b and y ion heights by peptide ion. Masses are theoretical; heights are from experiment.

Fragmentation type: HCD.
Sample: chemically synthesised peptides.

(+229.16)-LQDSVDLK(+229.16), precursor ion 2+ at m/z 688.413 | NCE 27
(343.254,33) b1
(376.276,22) y1
(471.313,16) b2
(489.360,100) y2
(586.340,76) b3
(604.387,14) y3
(673.372,9) b4
(703.455,5) y4
(772.440,11) b5
(790.487,54) y5
(887.467,66) b6
(905.514,11) y6
(1000.551,6) b7
(1033.573,13) y7

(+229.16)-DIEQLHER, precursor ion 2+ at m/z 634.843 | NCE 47
(175.119,100) y1
(304.162,15) y2
(345.197,84) b1
(441.220,10) y3
(458.281,34) b2
(554.305,9) y4
(587.324,77) b3
(682.363,12) y5
(715.382,79) b4
(811.406,9) y6
(828.466,20) b5
(924.490,21) y7

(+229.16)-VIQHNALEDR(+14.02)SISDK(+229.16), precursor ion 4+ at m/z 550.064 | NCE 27
(329.239,4) b1
(346.213,2) y4^2
(354.224,64) b4^2
(376.276,12) y1
(411.245,100) b5^2
(442.323,10) b2
(446.764,66) b6^2
(473.935,3) b10^3
(474.787,12) y6^2
(491.303,3) y2
(497.605,3) y11^3
(502.946,2) b11^3
(503.306,12) b7^2
(532.301,33) y7^2
(540.640,8) b12^3
(543.292,40) y12^3
(567.827,13) b8^2
(569.651,2) b13^3
(570.381,61) b3
(578.335,10) y3
(596.822,37) y8^2
(607.993,9) b14^3
(623.672,1) y14^3
(625.341,6) b9^2
(653.364,71) y9^2
(688.883,95) y10^2
(707.440,6) b4
(745.904,78) y11^2
(814.434,6) y12^2

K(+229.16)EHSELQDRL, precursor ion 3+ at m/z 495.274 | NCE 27
(288.203,14) y2
(312.687,100) b3^2
(356.203,40) b4^2
(403.230,9) y3
(420.724,42) b5^2
(477.266,21) b6^2
(487.308,81) b2
(499.257,49) y8^2
(531.289,23) y4
(541.296,8) b7^2
(598.809,13) b8^2
(624.367,8) b3
(644.373,32) y5
(773.415,31) y6
(860.447,75) y7

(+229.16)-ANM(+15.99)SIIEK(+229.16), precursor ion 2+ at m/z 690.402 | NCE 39
(301.207,67) b1
(376.276,100) y1
(415.250,47) b2
(505.318,62) y2
(562.286,7) b3
(618.402,64) y3
(731.486,37) y4
(762.402,10) b5
(818.518,29) y5
(875.486,5) b6
(1004.528,5) b7

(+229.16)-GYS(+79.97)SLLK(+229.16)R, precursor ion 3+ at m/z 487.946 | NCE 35
(175.119,100) y1
(266.692,16) y2^2
(287.192,10) b1
(323.234,28) y3^2
(379.776,11) y4^2
(423.292,53) y5^2

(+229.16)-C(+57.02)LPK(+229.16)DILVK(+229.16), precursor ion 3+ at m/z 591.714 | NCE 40
(376.276,52) y1
(390.201,69) b1
(475.344,27) y2
(479.301,6) b4^2
(503.285,39) b2
(536.815,100) b5^2
(587.402,4) y6^2
(588.428,27) y3
(593.357,26) b6^2
(635.929,56) y7^2
(649.899,25) b7^2
(692.471,16) y8^2
(699.433,14) b8^2
(701.512,36) y4
(816.539,14) y5
(957.596,3) b4
(1072.623,8) b5
(1173.797,2) y6
(1185.707,2) b6
(1270.850,4) y7
(1298.791,3) b7
(1397.859,1) b8

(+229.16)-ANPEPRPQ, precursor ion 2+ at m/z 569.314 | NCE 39
(147.076,6) y1
(244.129,37) y2
(301.207,15) b1
(415.250,39) b2
(447.753,23) b6^2
(496.280,5) b7^2
(497.283,100) y4
(512.303,7) b3
(641.346,76) b4
(723.378,14) y6
(837.421,12) y7

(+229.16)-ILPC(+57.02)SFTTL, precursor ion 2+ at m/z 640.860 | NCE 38
(132.102,6) y1
(233.150,25) y2
(334.197,1) y3
(343.254,29) b1
(456.338,100) b2
(553.391,2) b3
(713.422,26) b4
(800.454,39) b5
(947.522,12) b6
(1048.570,4) b7

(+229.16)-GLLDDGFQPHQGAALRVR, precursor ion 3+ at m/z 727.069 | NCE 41
(175.119,49) y1
(274.187,14) y2
(287.192,24) b1
(400.276,47) b2
(504.297,12) y9^2
(513.360,38) b3
(552.823,30) y10^2
(628.387,51) b4
(718.897,39) y13^2
(742.468,27) y7
(743.414,46) b5
(800.435,100) b6
(870.527,22) y8
(947.504,53) b7
(1007.586,12) y9
(1075.562,23) b8
(1104.638,14) y10

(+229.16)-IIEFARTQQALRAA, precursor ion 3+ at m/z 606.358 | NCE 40
(161.092,17) y2
(317.193,13) y3
(343.254,55) b1
(430.277,18) y4
(456.338,42) b2
(480.297,18) b6^2
(501.314,34) y5
(543.312,7) y10^2
(585.381,100) b3
(594.851,36) b8^2
(616.847,42) y11^2
(629.373,31) y6
(658.880,57) b9^2
(681.368,17) y12^2
(694.398,72) b10^2
(732.449,42) b4
(737.910,48) y13^2
(750.940,28) b11^2
(757.432,27) y7
(803.486,18) b5
(858.479,44) y8

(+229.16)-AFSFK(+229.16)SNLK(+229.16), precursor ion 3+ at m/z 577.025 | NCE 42
(301.207,100) b1
(302.205,9) y3^2
(376.276,91) y1
(448.276,50) b2
(489.360,43) y2
(520.321,11) b5^2
(524.350,13) y5^2
(535.308,41) b3
(563.837,13) b6^2
(597.884,17) y6^2
(603.403,30) y3
(620.858,37) b7^2
(641.400,28) y7^2
(677.400,11) b8^2
(682.376,22) b4
(690.435,67) y4
(714.934,37) y8^2
(1039.634,7) b5
(1126.666,7) b6

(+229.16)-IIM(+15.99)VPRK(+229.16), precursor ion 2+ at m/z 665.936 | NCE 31
(343.254,94) b1
(376.276,100) y1
(456.338,29) b2
(478.302,10) b6^2
(603.374,17) b3
(629.430,39) y3
(702.442,18) b4
(728.498,19) y4
(875.533,16) y5
(955.596,32) b6
(988.617,56) y6

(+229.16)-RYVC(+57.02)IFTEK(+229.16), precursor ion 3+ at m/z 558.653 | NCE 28
(193.639,4) b1^2
(275.171,5) b2^2
(303.687,5) y3^2
(324.705,6) b3^2
(376.276,48) y1
(377.221,6) y4^2
(404.720,49) b4^2
(461.263,54) b5^2
(505.318,59) y2
(534.797,95) b6^2
(563.312,9) y7^2
(585.321,38) b7^2
(606.366,100) y3
(649.842,29) b8^2
(753.434,52) y4
(866.518,9) y5
(921.518,13) b5